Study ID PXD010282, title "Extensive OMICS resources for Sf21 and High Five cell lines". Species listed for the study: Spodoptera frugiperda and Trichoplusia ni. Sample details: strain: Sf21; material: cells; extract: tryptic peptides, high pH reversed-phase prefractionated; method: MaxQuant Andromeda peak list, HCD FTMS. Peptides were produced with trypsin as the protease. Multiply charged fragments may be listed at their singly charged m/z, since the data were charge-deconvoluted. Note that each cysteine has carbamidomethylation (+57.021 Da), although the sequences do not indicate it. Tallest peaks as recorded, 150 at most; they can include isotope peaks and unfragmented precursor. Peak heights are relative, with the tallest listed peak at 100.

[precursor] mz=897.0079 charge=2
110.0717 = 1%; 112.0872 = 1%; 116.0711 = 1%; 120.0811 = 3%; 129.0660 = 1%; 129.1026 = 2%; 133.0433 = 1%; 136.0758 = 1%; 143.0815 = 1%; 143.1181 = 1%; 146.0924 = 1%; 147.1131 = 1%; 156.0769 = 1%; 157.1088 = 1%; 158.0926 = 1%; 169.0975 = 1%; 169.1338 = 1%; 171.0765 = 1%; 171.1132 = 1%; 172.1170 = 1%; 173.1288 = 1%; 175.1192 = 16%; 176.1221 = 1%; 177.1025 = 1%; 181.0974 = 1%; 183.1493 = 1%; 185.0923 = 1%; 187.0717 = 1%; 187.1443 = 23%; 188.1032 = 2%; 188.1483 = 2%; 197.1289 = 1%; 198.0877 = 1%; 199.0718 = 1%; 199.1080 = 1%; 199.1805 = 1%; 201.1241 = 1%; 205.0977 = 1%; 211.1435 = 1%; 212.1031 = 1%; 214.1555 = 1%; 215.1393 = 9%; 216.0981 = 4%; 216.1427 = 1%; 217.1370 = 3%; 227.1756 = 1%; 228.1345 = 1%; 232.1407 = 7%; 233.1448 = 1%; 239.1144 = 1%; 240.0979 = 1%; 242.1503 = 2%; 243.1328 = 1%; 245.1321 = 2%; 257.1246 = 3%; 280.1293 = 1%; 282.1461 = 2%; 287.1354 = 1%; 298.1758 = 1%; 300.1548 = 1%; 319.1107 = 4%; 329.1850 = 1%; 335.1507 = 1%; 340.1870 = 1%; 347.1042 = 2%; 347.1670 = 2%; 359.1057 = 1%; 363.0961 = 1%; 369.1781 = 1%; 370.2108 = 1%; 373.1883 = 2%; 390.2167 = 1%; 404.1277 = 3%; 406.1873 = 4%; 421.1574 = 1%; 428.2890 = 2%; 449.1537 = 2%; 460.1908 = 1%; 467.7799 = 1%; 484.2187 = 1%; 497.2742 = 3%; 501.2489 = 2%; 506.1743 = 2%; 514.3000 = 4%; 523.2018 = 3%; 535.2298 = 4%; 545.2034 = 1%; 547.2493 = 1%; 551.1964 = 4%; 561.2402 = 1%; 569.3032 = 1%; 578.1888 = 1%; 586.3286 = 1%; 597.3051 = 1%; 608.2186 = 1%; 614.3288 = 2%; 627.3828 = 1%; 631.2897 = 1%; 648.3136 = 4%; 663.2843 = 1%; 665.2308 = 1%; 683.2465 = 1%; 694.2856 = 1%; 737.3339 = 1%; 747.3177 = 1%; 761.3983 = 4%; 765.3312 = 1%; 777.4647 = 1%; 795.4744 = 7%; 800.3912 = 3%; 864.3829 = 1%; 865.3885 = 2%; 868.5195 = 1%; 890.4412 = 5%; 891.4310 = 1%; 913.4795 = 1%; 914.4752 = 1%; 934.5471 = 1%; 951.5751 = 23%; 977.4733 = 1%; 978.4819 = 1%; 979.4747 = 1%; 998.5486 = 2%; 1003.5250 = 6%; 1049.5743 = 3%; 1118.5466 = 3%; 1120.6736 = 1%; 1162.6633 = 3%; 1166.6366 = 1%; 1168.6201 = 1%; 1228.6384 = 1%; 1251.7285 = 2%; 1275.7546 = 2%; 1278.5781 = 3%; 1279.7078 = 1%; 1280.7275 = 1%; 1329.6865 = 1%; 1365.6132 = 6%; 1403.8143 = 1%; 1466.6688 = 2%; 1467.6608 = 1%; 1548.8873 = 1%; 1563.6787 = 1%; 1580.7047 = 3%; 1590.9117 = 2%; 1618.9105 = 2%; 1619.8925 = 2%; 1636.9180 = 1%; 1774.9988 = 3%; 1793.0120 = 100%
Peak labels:
| m/z | ion |
|---|---|
| 175.1192 | y1 |
| 514.3000 | y4 |
| 627.3828 | y5 |
| 795.4744 | y7 |
| 951.5751 | y8 |
| 1548.8873 | y13 |
| 245.1321 | b2 |
| 373.1883 | b3 |
| 501.2489 | b4 |
| 614.3288 | b5 |
| 998.5486 | b8 |
| 1166.6366 | b10 |
| 1279.7078 | b11 |
| 1618.9105 | b14 |
| 157.1088 | y1-H2O |
| 158.0926 | y1-NH3 |
| 287.1354 | y2-NH3 |
| 497.2742 | y4-NH3 |
| 777.4647 | y7-H2O |
| 934.5471 | y8-NH3 |
| 467.7799 | y8-NH3^2 |
| 1049.5743 | y9-NH3 |
| 1162.6633 | y10-NH3 |
| 1275.7546 | y11-NH3 |
| 1403.8143 | y12-NH3 |
| 484.2187 | b4-NH3 |
| 597.3051 | b5-NH3 |
| 217.1370 | a2 |
| 1251.7285 | a11 |
| 1590.9117 | a14 |
| 1793.0120 | prec |
| 340.1870 | internal PLE |
| 370.2108 | internal LQQ |
| 112.0872 | immonium R-NH3 |
| 176.1221 | y1 iso1 |
Match: MLQQLIDRPALPLER
Certainty: 99%
Modifications: none | Calculated monoisotopic mass: 1792.0029 Da | Organism: Spodoptera frugiperda | Precursor neutral mass: 1792.001 Da